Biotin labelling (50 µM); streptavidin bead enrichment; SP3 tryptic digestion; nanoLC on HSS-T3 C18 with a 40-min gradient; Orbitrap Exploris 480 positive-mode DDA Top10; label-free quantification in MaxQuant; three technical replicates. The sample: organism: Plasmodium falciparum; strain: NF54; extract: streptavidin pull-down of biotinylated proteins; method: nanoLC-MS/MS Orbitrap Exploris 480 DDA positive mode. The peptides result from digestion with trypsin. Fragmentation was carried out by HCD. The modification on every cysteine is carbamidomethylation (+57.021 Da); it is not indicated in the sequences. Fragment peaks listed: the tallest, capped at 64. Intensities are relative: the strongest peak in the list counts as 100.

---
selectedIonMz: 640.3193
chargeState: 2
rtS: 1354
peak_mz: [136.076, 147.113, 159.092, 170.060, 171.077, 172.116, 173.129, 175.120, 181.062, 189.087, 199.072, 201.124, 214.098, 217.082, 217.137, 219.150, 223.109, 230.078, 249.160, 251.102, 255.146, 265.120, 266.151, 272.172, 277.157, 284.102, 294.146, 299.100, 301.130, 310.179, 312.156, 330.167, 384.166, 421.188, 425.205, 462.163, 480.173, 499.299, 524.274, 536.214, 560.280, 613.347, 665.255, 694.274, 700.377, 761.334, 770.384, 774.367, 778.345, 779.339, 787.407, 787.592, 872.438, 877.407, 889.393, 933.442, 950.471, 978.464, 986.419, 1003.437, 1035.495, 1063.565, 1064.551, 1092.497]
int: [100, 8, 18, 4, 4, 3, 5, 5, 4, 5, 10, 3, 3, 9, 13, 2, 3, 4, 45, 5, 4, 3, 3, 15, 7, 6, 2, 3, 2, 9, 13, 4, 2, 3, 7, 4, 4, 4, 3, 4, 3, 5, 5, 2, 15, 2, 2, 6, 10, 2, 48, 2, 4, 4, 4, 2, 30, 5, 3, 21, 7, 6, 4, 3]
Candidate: ESLYSSNNLPR [99%]
Formula: C54H86N16O20 | Share of listed intensity explained: 62% | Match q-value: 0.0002
Annotated peaks: [(136.076, "immonium Y"), (787.407, "y7"), (249.160, "internal-LY-CO"), (950.471, "y8"), (700.377, "y6"), (272.172, "y2"), (312.156, "b3-H2O"), (199.072, "b2-H2O"), (217.082, "b2"), (277.157, "internal-LY"), (1063.565, "y9"), (189.087, "a2"), (175.120, "y1"), (613.347, "y5"), (251.102, "internal-YS"), (173.129, "internal-SL-CO"), (499.299, "y4"), (330.167, "b3"), (255.146, "y2-NH3"), (223.109, "internal-YS-CO"), (201.124, "internal-SL"), (770.384, "y7-NH3"), (933.442, "y8-NH3")]
Likely also present: WNTVIEDCNK/2 at m/z 639.80, with y1 147.113, b2 301.130, y3 421.188, y4 536.214, y5 665.255, y6 778.345, y7 877.407, y8 978.464, y9 1092.497